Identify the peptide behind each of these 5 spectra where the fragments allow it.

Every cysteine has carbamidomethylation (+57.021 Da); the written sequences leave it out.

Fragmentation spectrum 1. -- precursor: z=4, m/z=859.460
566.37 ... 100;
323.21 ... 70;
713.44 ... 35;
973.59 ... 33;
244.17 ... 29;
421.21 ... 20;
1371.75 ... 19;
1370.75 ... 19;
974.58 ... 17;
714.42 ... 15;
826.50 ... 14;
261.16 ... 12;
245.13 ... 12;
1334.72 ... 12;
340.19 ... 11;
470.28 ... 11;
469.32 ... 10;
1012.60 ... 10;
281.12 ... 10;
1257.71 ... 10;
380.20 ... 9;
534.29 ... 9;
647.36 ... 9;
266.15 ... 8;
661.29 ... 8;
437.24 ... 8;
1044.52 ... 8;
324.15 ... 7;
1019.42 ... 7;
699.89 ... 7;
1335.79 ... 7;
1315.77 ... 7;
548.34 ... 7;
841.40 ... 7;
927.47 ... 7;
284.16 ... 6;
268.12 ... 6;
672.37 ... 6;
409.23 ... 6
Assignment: KTVAPSTCSKPTCPPPELLGGPSVFIFPPKPK [toss-up]
Peak identities:
566.37 ... 100 = y5+;
323.21 ... 70 = internal PPK;
713.44 ... 35 = y6+;
973.59 ... 33 = y8+;
244.17 ... 29 = y2+;
421.21 ... 20 = internal PPPE;
1371.75 ... 19 = unknown;
1370.75 ... 19 = unknown;
974.58 ... 17 = unknown;
714.42 ... 15 = unknown;
826.50 ... 14 = unknown;
261.16 ... 12 = unknown;
245.13 ... 12 = unknown;
1334.72 ... 12 = unknown;
340.19 ... 11 = internal PEL;
470.28 ... 11 = internal FPPK;
469.32 ... 10 = y4+;
1012.60 ... 10 = unknown;
281.12 ... 10 = unknown;
1257.71 ... 10 = unknown;
380.20 ... 9 = unknown;
534.29 ... 9 = unknown;
647.36 ... 9 = unknown;
266.15 ... 8 = unknown;
661.29 ... 8 = unknown;
437.24 ... 8 = internal PPEL;
1044.52 ... 8 = unknown;
324.15 ... 7 = unknown;
1019.42 ... 7 = unknown;
699.89 ... 7 = unknown;
1335.79 ... 7 = unknown;
1315.77 ... 7 = unknown;
548.34 ... 7 = unknown;
841.40 ... 7 = unknown;
927.47 ... 7 = unknown;
284.16 ... 6 = b6-NH3++;
268.12 ... 6 = unknown;
672.37 ... 6 = unknown;
409.23 ... 6 = unknown

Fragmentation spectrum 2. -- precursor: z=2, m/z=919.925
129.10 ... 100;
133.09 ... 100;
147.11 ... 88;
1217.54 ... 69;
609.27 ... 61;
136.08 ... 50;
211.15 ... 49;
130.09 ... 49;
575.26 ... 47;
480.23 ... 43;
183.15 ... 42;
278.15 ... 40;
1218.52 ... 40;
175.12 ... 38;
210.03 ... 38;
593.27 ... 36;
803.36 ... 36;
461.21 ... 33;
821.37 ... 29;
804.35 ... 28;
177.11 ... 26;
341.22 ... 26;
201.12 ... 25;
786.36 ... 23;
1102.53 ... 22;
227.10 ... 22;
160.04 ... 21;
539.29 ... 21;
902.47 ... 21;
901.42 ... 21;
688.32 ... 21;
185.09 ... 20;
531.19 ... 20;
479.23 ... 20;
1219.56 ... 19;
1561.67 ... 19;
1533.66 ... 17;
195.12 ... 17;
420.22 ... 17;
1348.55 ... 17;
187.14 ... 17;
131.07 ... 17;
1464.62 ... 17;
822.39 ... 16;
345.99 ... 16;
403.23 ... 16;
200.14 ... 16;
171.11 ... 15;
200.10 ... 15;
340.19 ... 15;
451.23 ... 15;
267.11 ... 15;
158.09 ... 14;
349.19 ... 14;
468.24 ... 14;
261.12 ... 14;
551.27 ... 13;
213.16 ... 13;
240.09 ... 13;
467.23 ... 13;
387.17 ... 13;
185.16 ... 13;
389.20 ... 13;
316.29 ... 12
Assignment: (+26.02)-LAEQAERYDDMAAAMK [very likely]
Mods: an acetaldehyde adduct on the N-terminus; Share of listed intensity explained: 39%
Peak identities:
129.10 ... 100 = y1-H2O+;
133.09 ... 100 = unknown;
147.11 ... 88 = y1+;
1217.54 ... 69 = b10+;
609.27 ... 61 = b10++;
136.08 ... 50 = imm. Y;
211.15 ... 49 = b2+;
130.09 ... 49 = y1-NH3+;
575.26 ... 47 = unknown;
480.23 ... 43 = unknown;
183.15 ... 42 = a2+;
278.15 ... 40 = y2+;
1218.52 ... 40 = unknown;
175.12 ... 38 = unknown;
210.03 ... 38 = unknown;
593.27 ... 36 = unknown;
803.36 ... 36 = unknown;
461.21 ... 33 = unknown;
821.37 ... 29 = unknown;
804.35 ... 28 = unknown;
177.11 ... 26 = unknown;
341.22 ... 26 = unknown;
201.12 ... 25 = unknown;
786.36 ... 23 = unknown;
1102.53 ... 22 = b9+;
227.10 ... 22 = unknown;
160.04 ... 21 = unknown;
539.29 ... 21 = b5+;
902.47 ... 21 = unknown;
901.42 ... 21 = unknown;
688.32 ... 21 = unknown;
185.09 ... 20 = unknown;
531.19 ... 20 = unknown;
479.23 ... 20 = unknown;
1219.56 ... 19 = unknown;
1561.67 ... 19 = b14+;
1533.66 ... 17 = unknown;
195.12 ... 17 = unknown;
420.22 ... 17 = y4+;
1348.55 ... 17 = unknown;
187.14 ... 17 = unknown;
131.07 ... 17 = unknown;
1464.62 ... 17 = unknown;
822.39 ... 16 = unknown;
345.99 ... 16 = unknown;
403.23 ... 16 = unknown;
200.14 ... 16 = unknown;
171.11 ... 15 = unknown;
200.10 ... 15 = unknown;
340.19 ... 15 = b3+;
451.23 ... 15 = b4-NH3+;
267.11 ... 15 = unknown;
158.09 ... 14 = unknown;
349.19 ... 14 = y3+;
468.24 ... 14 = b4+;
261.12 ... 14 = y2-NH3+;
551.27 ... 13 = unknown;
213.16 ... 13 = unknown;
240.09 ... 13 = unknown;
467.23 ... 13 = unknown;
387.17 ... 13 = unknown;
185.16 ... 13 = unknown;
389.20 ... 13 = unknown;
316.29 ... 12 = unknown

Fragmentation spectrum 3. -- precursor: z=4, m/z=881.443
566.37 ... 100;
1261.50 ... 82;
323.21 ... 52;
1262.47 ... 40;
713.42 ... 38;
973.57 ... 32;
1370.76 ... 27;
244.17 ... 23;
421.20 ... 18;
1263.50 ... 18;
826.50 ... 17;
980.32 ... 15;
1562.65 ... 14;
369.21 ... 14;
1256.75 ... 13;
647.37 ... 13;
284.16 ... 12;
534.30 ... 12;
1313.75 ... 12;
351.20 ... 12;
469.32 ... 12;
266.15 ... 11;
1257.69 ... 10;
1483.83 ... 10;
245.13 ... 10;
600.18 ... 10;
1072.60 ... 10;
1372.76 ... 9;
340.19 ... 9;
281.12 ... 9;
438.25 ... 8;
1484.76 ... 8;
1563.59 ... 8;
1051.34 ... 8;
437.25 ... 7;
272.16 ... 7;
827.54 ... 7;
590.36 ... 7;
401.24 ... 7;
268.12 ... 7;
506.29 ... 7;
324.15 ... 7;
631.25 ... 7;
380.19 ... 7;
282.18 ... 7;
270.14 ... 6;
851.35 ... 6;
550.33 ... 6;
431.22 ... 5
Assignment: TVERKCCVECPPCPAPPVAGPSVFLFPPKPK picked at isotope +1 [very likely]
Mods: only the fixed ones; Share of listed intensity explained: 42%
Peak identities:
566.37 ... 100 = y5+;
1261.50 ... 82 = unknown;
323.21 ... 52 = internal PPK;
1262.47 ... 40 = unknown;
713.42 ... 38 = y6+;
973.57 ... 32 = y8+;
1370.76 ... 27 = unknown;
244.17 ... 23 = y2+;
421.20 ... 18 = unknown;
1263.50 ... 18 = unknown;
826.50 ... 17 = y7+;
980.32 ... 15 = unknown;
1562.65 ... 14 = unknown;
369.21 ... 14 = unknown;
1256.75 ... 13 = y11+;
647.37 ... 13 = unknown;
284.16 ... 12 = internal PSV;
534.30 ... 12 = unknown;
1313.75 ... 12 = y12+;
351.20 ... 12 = unknown;
469.32 ... 12 = y4+;
266.15 ... 11 = internal PAP;
1257.69 ... 10 = unknown;
1483.83 ... 10 = y14+;
245.13 ... 10 = unknown;
600.18 ... 10 = unknown;
1072.60 ... 10 = unknown;
1372.76 ... 9 = unknown;
340.19 ... 9 = unknown;
281.12 ... 9 = unknown;
438.25 ... 8 = unknown;
1484.76 ... 8 = unknown;
1563.59 ... 8 = unknown;
1051.34 ... 8 = unknown;
437.25 ... 7 = unknown;
272.16 ... 7 = unknown;
827.54 ... 7 = unknown;
590.36 ... 7 = unknown;
401.24 ... 7 = unknown;
268.12 ... 7 = unknown;
506.29 ... 7 = unknown;
324.15 ... 7 = unknown;
631.25 ... 7 = unknown;
380.19 ... 7 = unknown;
282.18 ... 7 = unknown;
270.14 ... 6 = unknown;
851.35 ... 6 = unknown;
550.33 ... 6 = unknown;
431.22 ... 5 = unknown

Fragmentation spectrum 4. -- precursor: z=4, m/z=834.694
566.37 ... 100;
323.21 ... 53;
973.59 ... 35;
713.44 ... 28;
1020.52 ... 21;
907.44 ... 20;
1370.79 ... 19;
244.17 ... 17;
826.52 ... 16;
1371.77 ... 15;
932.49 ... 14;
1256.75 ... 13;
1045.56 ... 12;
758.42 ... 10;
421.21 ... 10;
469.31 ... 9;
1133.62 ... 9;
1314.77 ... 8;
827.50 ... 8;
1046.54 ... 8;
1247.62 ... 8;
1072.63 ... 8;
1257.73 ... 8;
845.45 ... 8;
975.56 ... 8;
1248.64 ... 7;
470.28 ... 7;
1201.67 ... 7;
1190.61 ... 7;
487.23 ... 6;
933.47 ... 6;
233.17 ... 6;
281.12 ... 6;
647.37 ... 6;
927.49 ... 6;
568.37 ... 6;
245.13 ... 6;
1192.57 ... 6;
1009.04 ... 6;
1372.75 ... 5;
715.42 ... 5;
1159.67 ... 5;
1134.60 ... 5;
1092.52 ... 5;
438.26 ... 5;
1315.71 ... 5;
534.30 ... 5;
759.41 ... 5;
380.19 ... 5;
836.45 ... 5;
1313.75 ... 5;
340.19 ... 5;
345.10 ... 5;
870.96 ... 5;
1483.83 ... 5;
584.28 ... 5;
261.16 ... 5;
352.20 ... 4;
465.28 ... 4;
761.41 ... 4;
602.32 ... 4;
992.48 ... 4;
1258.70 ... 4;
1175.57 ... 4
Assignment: no confident match

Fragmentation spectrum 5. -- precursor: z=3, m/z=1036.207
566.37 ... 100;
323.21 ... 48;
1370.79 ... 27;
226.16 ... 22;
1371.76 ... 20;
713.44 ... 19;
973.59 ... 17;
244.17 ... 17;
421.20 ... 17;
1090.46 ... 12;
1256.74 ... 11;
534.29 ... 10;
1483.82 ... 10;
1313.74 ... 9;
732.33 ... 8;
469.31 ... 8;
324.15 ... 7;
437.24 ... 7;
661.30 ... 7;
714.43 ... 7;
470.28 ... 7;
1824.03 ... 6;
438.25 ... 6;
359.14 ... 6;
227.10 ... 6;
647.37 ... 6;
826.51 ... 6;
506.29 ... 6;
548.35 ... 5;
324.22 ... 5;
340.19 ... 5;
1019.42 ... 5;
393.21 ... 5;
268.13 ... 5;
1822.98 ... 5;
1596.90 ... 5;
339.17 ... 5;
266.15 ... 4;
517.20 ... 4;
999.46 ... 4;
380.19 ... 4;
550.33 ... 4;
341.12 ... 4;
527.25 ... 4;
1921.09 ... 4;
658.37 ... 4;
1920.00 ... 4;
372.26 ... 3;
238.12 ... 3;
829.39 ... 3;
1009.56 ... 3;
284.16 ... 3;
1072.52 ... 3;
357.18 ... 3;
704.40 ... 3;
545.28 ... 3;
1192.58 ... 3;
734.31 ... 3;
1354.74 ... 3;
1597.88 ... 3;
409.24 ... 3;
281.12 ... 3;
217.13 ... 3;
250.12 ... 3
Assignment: APSTCSKPTCPPPELLGGPSVFIFPPKPK [near certain]
Mods: only the fixed ones; Share of listed intensity explained: 71%
Peak identities:
566.37 ... 100 = y5+;
323.21 ... 48 = internal PPK;
1370.79 ... 27 = y13+;
226.16 ... 22 = y2-H2O+;
1371.76 ... 20 = unknown;
713.44 ... 19 = y6+;
973.59 ... 17 = y8+;
244.17 ... 17 = y2+;
421.20 ... 17 = internal PPPE;
1090.46 ... 12 = b10+;
1256.74 ... 11 = y11+;
534.29 ... 10 = internal PPPEL;
1483.82 ... 10 = unknown;
1313.74 ... 9 = y12+;
732.33 ... 8 = b7+;
469.31 ... 8 = y4+;
324.15 ... 7 = unknown;
437.24 ... 7 = internal PPEL;
661.30 ... 7 = internal PSTCSK;
714.43 ... 7 = unknown;
470.28 ... 7 = internal FPPK;
1824.03 ... 6 = unknown;
438.25 ... 6 = unknown;
359.14 ... 6 = internal PTC;
227.10 ... 6 = internal PE;
647.37 ... 6 = internal PPPELL;
826.51 ... 6 = y7+;
506.29 ... 6 = unknown;
548.35 ... 5 = unknown;
324.22 ... 5 = unknown;
340.19 ... 5 = internal PEL;
1019.42 ... 5 = unknown;
393.21 ... 5 = unknown;
268.13 ... 5 = unknown;
1822.98 ... 5 = unknown;
1596.90 ... 5 = unknown;
339.17 ... 5 = b4-H2O+;
266.15 ... 4 = internal PSV-H2O;
517.20 ... 4 = b5+;
999.46 ... 4 = unknown;
380.19 ... 4 = unknown;
550.33 ... 4 = unknown;
341.12 ... 4 = unknown;
527.25 ... 4 = unknown;
1921.09 ... 4 = unknown;
658.37 ... 4 = unknown;
1920.00 ... 4 = unknown;
372.26 ... 3 = y3+;
238.12 ... 3 = b3-H2O+;
829.39 ... 3 = b8+;
1009.56 ... 3 = unknown;
284.16 ... 3 = internal PSV;
1072.52 ... 3 = unknown;
357.18 ... 3 = b4+;
704.40 ... 3 = unknown;
545.28 ... 3 = unknown;
1192.58 ... 3 = unknown;
734.31 ... 3 = unknown;
1354.74 ... 3 = unknown;
1597.88 ... 3 = unknown;
409.24 ... 3 = unknown;
281.12 ... 3 = unknown;
217.13 ... 3 = unknown;
250.12 ... 3 = unknown

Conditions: Species sampled: Mus musculus. Cleavage enzyme: trypsin. The instrument in this experiment was LTQ Orbitrap Velos; ions were fragmented by HCD.